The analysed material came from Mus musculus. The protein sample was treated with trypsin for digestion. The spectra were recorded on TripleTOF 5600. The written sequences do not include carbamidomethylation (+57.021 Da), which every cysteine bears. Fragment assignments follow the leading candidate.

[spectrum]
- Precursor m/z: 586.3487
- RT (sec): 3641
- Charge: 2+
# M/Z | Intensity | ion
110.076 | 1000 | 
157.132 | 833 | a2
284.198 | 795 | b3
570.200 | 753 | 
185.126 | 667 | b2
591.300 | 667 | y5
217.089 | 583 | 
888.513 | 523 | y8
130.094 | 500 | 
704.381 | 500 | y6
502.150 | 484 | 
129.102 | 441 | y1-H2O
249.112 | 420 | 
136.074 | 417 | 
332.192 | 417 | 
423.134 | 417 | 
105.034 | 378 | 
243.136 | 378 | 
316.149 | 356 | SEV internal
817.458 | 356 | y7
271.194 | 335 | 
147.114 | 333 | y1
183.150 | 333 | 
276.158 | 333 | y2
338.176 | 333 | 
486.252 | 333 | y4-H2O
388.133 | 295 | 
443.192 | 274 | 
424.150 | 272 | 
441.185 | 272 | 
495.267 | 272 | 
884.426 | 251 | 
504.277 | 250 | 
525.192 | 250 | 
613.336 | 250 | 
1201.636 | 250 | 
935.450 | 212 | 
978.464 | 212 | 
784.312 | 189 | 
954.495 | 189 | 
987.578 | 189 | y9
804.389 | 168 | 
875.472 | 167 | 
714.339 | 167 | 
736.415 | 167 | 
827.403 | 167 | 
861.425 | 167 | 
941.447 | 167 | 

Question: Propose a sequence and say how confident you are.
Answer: {"ALVALLSEVEK": "99%"}

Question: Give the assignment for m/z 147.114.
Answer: The m/z 147.114 peak is y1, meaning the last residue (K), charge 1+.

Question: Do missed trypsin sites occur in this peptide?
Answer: No.

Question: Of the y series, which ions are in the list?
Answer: y1, y2, y5, y6, y7, y8 and y9.

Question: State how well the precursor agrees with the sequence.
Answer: Calc. m/z 586.3503, error -2.7 ppm.